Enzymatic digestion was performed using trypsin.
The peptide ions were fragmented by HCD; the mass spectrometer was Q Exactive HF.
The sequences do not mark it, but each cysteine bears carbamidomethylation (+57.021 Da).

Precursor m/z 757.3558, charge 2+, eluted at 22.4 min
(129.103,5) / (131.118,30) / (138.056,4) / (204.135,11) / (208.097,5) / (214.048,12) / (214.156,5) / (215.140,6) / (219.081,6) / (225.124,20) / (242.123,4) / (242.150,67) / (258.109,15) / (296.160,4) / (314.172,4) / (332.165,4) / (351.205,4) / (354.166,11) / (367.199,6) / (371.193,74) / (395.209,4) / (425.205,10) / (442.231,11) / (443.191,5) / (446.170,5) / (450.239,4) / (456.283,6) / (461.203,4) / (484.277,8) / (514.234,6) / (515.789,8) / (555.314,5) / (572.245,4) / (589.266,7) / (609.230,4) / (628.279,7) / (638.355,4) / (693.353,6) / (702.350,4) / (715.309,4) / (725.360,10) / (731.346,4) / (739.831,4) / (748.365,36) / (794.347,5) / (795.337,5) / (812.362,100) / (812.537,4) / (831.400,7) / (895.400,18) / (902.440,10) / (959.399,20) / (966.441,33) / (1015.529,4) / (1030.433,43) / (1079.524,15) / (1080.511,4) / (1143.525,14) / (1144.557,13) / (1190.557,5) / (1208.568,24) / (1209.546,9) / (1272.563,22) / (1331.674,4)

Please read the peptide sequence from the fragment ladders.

For precursor m/z 757.3558 and charge 2+: neutral mass 1512.697 Da.

y ions in order from the C-terminus, measured from water plus a proton (19.018):
y2 204.135: +185.117 = a gap that fits G + K (order open)
y3 367.199: +163.064 = Y
y4 514.234: +147.035 = M(+15.99)
y5 628.279: +114.045 = N
y6 715.309: +87.030 = S
y7 812.362: +97.053 = P
y8 959.399: +147.037 = M(+15.99)
y9 1030.433: +71.034 = A
y10 1143.525: +113.092 = L/I
y11 1272.563: +129.038 = E
Interval from the last y ion to the full peptide (MH+): 241.14 = a gap that fits L/I + Q (order open)

We read the b series from the N-terminus, starting from a proton (1.007):
b2 242.150: +241.143 = a gap that fits L/I + Q (order open)
b3 371.193: +129.043 = E
b4 484.277: +113.084 = L/I
b5 555.314: +71.037 = A
b6 702.350: +147.036 = M(+15.99)

Reading, N- to C-terminus: (241.143 Da)ELAM[+15.9949]PSNM[+15.9949]Y(185.117 Da) (unresolved stretches are given as masses). L is written for L/I.

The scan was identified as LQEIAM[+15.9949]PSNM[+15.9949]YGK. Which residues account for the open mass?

The gap of 241.143 is LQ, calculated 241.143.
The gap of 185.117 is GK, calculated 185.116.
The whole peptide comes to 1512.695 Da, against 1512.697 measured.

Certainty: high, 99%
Identified fragments: 204.14 y2, 367.20 y3, 514.23 y4, 628.28 y5, 715.31 y6, 812.36 y7, 959.40 y8, 1030.43 y9, 1143.53 y10, 1272.56 y11, 242.15 b2, 371.19 b3, 484.28 b4, 555.31 b5, 702.35 b6, 129.10 y1-H2O, 450.24 y4-CH4SO, 748.37 y7-CH4SO, 794.35 y7-H2O, 795.34 y7-NH3, 895.40 y8-CH4SO, 966.44 y9-CH4SO, 1079.52 y10-CH4SO, 1208.57 y11-CH4SO, 225.12 b2-NH3, 354.17 b3-NH3, 638.36 b6-CH4SO, 214.16 a2, 456.28 a4, 725.36 precursor-CH4SO 2+, 219.08 internal AM[+15.9949], 258.11 internal QE, 296.16 internal EIA-H2O, 314.17 internal EIA, 332.17 internal IAM[+15.9949], 442.23 internal QEIA, 446.17 internal M[+15.9949]PSN